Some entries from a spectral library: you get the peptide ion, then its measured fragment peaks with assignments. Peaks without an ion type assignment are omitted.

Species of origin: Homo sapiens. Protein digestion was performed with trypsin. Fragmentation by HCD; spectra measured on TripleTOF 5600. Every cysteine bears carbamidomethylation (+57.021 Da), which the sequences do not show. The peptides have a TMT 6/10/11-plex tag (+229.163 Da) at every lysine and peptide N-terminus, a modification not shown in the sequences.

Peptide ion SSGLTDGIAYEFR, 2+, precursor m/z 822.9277
-----
picco 230.170: 100 "intact tag";
picco 855.436: 58 "y7";
picco 847.436: 48 "b7";
picco 322.188: 47 "y2";
picco 175.119: 45 "y1";
picco 120.081: 33 "F immonium";
picco 790.417: 30 "b6";
picco 136.076: 30 "Y immonium";
picco 461.257: 20 "b3";
picco 305.161: 19 "y2-NH3";
picco 158.092: 19 "y1-NH3";
picco 574.341: 17 "b4";
picco 960.520: 15 "b8";
picco 317.203: 12 "b1";
picco 207.113: 12 "internal-AY-CO";
picco 289.208: 11 "a1";
picco 546.346: 11 "a4";
picco 235.108: 11 "internal-AY";
picco 242.150: 9 "internal-GIA";
picco 932.526: 9 "a8";
picco 404.235: 9 "b2";
picco 675.391: 8 "b5";
picco 293.114: 8 "internal-YE";
picco 1031.556: 8 "b9";
picco 143.118: 8 "internal-GL-CO";
picco 171.113: 6 "internal-GL"
-----
Confidence in the match: 99%

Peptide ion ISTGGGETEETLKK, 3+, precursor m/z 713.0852
-----
picco 230.171: 100 "intact tag";
picco 376.278: 15 "y1";
picco 315.261: 14 "a1";
picco 343.256: 10 "b1";
picco 430.288: 8 "b2";
picco 831.450: 8 "b7";
picco 702.404: 5 "b6";
picco 733.540: 5 "y2";
picco 803.450: 4 "a7";
picco 1061.543: 4 "b9";
picco 645.382: 3 "b5";
picco 531.338: 3 "b3";
picco 588.359: 2 "b4";
picco 947.671: 2 "y4";
picco 932.503: 2 "b8";
picco 538.859: 2 "y5++";
picco 1190.581: 2 "b10"
-----
Confidence in the match: 99%

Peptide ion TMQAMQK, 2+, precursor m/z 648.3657
-----
picco 230.170: 100 "intact tag";
picco 331.219: 27 "b1";
picco 590.321: 26 "b3";
picco 376.278: 18 "y1";
picco 661.359: 16 "b4";
picco 303.224: 15 "a1";
picco 462.261: 13 "b2";
picco 504.337: 12 "y2";
picco 562.326: 9 "a3";
picco 635.378: 8 "y3";
picco 706.417: 8 "y4";
picco 434.266: 8 "a2";
picco 633.364: 7 "a4";
picco 331.144: 6 "internal-MQA";
picco 792.400: 5 "b5";
picco 487.309: 5 "y2-NH3"
-----
Confidence in the match: 99%

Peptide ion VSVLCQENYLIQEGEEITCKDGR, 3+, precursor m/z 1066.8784
-----
picco 230.171: 100 "intact tag";
picco 628.428: 62 "b4";
picco 515.343: 53 "b3";
picco 416.273: 42 "b2";
picco 232.141: 42 "y2";
picco 136.076: 34 "Y immonium";
picco 788.459: 26 "b5";
picco 1159.611: 18 "b8";
picco 175.119: 18 "y1";
picco 329.241: 17 "b1";
picco 301.245: 17 "a1";
picco 916.520: 17 "b6";
picco 1045.565: 16 "b7";
picco 487.348: 14 "a3";
picco 289.098: 13 "internal-CQ";
picco 133.043: 12 "C(cam) immonium";
picco 760.467: 11 "a5";
picco 258.109: 10 "internal-QE";
picco 1393.710: 9 "y10";
picco 497.333: 7 "b3-H2O";
picco 187.071: 7 "internal-EG";
picco 1322.667: 7 "b9";
picco 418.141: 6 "internal-CQE";
picco 158.092: 6 "y1-NH3";
picco 965.515: 6 "y6";
picco 388.279: 5 "a2"
-----
Confidence in the match: 99%

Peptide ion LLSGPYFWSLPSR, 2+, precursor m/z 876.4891
-----
picco 230.170: 100 "intact tag";
picco 343.255: 34 "b1";
picco 315.260: 22 "a1";
picco 175.119: 17 "y1";
picco 860.508: 17 "b6";
picco 342.178: 16 "y3-NH3";
picco 600.393: 15 "b4";
picco 456.339: 15 "b2";
picco 159.092: 13 "W immonium";
picco 120.081: 13 "F immonium";
picco 359.205: 12 "y3";
picco 1007.576: 11 "b7";
picco 1296.639: 11 "y11";
picco 832.512: 11 "a6";
picco 543.371: 11 "b3";
picco 1409.719: 9 "y12";
picco 892.464: 8 "y7";
picco 979.582: 7 "a7";
picco 136.075: 6 "Y immonium";
picco 472.288: 6 "y4";
picco 245.125: 5 "y2-NH3";
picco 559.322: 5 "y5";
picco 1209.606: 5 "y10";
picco 318.145: 5 "internal-GPY";
picco 408.192: 5 "internal-PYF"
-----
Confidence in the match: 99%

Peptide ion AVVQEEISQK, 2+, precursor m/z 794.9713
-----
picco 230.171: 100 "intact tag";
picco 301.208: 41 "b1";
picco 400.278: 37 "b2";
picco 273.213: 19 "a1";
picco 372.282: 15 "a2";
picco 885.496: 14 "b6";
picco 376.278: 13 "y1";
picco 499.347: 13 "b3";
picco 627.407: 12 "b4";
picco 591.370: 12 "y3";
picco 756.451: 9 "b5";
picco 471.351: 5 "a3";
picco 704.458: 5 "y4";
picco 228.134: 4 "internal-VQ";
picco 504.340: 4 "y2";
picco 857.494: 4 "a6";
picco 387.152: 4 "internal-QEE";
picco 728.458: 3 "a5"
-----
Confidence in the match: 99%